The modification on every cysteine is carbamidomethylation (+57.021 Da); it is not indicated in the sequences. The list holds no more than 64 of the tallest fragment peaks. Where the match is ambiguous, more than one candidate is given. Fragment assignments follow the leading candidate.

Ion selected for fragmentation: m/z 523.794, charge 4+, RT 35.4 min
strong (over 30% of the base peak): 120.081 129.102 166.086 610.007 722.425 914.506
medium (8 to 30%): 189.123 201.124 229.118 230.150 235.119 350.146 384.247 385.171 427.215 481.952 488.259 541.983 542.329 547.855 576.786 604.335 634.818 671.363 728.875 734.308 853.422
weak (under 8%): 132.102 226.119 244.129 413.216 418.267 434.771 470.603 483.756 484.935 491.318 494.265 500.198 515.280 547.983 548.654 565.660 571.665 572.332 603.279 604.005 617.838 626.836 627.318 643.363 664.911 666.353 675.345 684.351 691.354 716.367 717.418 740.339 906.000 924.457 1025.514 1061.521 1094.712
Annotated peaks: y1+ (166.086), b6++ (384.247), b7++ (434.771), b8++ (491.318), b9+ (1094.712), b9++ (547.855), b11++ (664.911), b12++ (722.425), b12+++ (481.952), b14+++ (547.983), b15+++ (571.665), b16++ (914.506), b16+++ (610.007), b16-NH3++ (906.000), internal-KT (230.150), internal-PH (235.119), internal-PHD (350.146), internal-DPTA (385.171), imm. F (120.081)
Likeliest peptide: RKKEPKTLLPHDPTADVF
ID confidence: 0.99
Explained intensity: 56%; Cleavages seen: 10 of 17; Protein: Ribosome biogenesis protein BRX1 homolog (BRIX1, Q8TDN6); Protein's organism: Homo sapiens

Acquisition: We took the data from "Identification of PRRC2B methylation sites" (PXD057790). Material from Homo sapiens was analysed. Experimental condition: strain: HEK 293T; extract: chymotrypsin digest. For digestion, chymotrypsin was used. Acquisition details: instrument Q Exactive, fragmentation HCD.